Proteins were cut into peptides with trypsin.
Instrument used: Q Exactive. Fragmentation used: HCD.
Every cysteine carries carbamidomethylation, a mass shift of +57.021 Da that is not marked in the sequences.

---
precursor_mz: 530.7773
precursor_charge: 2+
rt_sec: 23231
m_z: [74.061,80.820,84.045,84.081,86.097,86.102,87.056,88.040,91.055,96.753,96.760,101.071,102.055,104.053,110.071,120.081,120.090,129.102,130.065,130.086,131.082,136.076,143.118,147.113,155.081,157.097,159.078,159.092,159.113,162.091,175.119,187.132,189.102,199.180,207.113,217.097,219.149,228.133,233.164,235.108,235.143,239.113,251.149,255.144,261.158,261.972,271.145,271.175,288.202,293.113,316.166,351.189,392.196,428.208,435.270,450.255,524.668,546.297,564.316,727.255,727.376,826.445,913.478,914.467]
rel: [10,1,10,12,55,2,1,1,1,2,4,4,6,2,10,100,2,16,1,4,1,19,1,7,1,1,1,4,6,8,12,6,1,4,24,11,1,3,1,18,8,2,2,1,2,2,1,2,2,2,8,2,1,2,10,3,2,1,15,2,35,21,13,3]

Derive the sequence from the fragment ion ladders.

The 2+ precursor ion, m/z 530.7773, has neutral mass 1059.540 Da.

The y ions, taken from the C-terminus, build up from water plus a proton (19.018):
y1 175.119: +156.101 = R
y2 288.202: +113.083 = L/I
y3 435.270: +147.068 = F
y4 564.316: +129.046 = E
y5 727.376: +163.060 = Y
y6 826.445: +99.069 = V
y7 913.478: +87.033 = S
Remainder from the last y ion to MH+: 147.07 = F

Answer: the peptide is FSVYEFLR, with calculated mass 1059.539 Da. The ladders do not distinguish L from I.

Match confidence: secure, 99%
Labelled peaks: [(120.081, "immonium F"), (86.097, "immonium L/I"), (727.376, "y5"), (207.113, "a2"), (826.445, "y6"), (136.076, "immonium Y"), (235.108, "b2"), (564.316, "y4"), (913.478, "y7"), (175.119, "y1"), (217.097, "b2-H2O"), (84.045, "immonium E-H2O"), (435.270, "y3"), (316.166, "b3-H2O"), (102.055, "immonium E"), (293.113, "internal-YE"), (288.202, "y2"), (261.158, "internal-FL"), (271.175, "y2-NH3"), (233.164, "internal-FL-CO")]